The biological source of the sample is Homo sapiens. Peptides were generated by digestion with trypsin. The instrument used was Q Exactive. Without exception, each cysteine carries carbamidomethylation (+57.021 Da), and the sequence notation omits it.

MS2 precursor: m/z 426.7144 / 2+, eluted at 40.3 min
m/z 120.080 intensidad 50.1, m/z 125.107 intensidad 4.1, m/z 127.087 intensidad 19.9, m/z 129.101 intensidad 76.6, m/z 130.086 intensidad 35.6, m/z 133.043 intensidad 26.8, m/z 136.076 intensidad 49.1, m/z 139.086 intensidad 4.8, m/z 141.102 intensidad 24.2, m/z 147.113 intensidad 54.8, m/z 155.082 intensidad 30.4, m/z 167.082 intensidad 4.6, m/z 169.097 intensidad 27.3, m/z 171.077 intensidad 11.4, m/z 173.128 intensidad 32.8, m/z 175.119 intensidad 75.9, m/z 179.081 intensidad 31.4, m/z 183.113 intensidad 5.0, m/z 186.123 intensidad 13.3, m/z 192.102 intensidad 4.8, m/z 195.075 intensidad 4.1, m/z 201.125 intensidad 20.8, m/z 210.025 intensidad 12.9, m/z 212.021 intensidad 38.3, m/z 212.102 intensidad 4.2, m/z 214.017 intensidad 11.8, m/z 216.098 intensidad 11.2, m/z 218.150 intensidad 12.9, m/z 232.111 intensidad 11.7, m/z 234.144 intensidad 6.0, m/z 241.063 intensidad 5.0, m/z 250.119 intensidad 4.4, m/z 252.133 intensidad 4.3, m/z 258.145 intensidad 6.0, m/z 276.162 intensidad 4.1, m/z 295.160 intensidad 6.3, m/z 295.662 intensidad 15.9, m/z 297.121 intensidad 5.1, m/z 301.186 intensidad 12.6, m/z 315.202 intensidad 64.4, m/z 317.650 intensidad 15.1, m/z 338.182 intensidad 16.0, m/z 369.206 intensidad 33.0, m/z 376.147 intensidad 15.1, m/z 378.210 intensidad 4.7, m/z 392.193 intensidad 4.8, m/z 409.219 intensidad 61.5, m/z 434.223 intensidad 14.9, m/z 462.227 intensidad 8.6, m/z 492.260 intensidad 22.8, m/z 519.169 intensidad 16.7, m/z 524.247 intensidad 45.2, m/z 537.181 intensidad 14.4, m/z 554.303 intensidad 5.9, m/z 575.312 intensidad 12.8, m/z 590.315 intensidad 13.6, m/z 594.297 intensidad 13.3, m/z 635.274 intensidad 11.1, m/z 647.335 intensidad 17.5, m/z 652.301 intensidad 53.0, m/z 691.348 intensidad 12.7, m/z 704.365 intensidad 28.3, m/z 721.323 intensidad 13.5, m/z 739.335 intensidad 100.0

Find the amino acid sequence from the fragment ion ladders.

The 2+ precursor at m/z 426.7144 corresponds to a neutral mass of 851.414 Da.

Series: y; read from: C-terminus; start: water plus a proton (19.018):
y1 175.119: +156.101 = R
y2 338.182: +163.063 = Y
y3 409.219: +71.037 = A
y4 524.247: +115.028 = D
y5 652.301: +128.054 = Q
y6 739.335: +87.034 = S
The gap from the last y ion to the whole peptide (MH+) is 113.09, which corresponds to L/I

The peptide in the match is LSQDAYR, at 851.414 Da by calculation. The masses do not tell L from I, so that choice is not read from the ladders.

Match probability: 99%
Assigned peaks: 739.335: y6, 175.119: y1, 409.219: y3, 652.301: y5, 136.076: imm Y, 524.247: y4, 173.128: a2, 201.125: b2, 338.182: y2, 317.650: y5-H2O^2+, 721.323: y6-H2O, 301.186: a3, 635.274: y5-NH3, 183.113: b2-H2O, 392.193: y3-NH3